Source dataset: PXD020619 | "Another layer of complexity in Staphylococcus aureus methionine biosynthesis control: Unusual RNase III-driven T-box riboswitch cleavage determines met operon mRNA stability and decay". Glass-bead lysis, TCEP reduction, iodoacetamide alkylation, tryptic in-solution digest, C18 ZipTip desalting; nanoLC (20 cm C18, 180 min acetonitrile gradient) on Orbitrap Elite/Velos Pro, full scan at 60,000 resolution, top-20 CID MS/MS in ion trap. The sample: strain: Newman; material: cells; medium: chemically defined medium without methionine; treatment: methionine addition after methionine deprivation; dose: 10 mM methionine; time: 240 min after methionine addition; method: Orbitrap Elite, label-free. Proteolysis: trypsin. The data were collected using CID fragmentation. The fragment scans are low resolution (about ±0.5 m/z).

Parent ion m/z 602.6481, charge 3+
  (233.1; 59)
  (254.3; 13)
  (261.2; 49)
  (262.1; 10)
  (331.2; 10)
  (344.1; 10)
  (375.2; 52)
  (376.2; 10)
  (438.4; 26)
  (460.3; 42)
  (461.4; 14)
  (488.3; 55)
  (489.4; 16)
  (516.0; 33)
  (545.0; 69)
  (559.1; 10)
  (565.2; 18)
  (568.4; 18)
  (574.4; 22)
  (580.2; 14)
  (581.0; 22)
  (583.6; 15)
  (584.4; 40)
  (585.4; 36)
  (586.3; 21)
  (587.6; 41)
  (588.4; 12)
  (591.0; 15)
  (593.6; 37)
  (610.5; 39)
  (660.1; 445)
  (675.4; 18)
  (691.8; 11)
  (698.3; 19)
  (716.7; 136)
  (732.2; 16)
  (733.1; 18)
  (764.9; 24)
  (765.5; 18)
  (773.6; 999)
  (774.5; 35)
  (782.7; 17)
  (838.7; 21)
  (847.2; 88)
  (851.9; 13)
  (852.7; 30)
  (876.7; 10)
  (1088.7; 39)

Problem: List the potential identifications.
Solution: LFNIVMPDYAYFGKK
ID confidence: secure

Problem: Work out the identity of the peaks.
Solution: 233.1 [a2], 261.2 [b2], 375.2 [b3], 376.2 [b3+i], 460.3 [a4], 488.3 [b4], 489.4 [b4+i], 516.0 [y13(3+)], 545.0 [y9(2+)], 610.5 [y10(2+)], 660.1 [y11(2+)], 716.7 [y12(2+)], 773.6 [y13(2+)], 847.2 [y14(2+)]

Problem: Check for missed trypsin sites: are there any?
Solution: 1 found, after K14.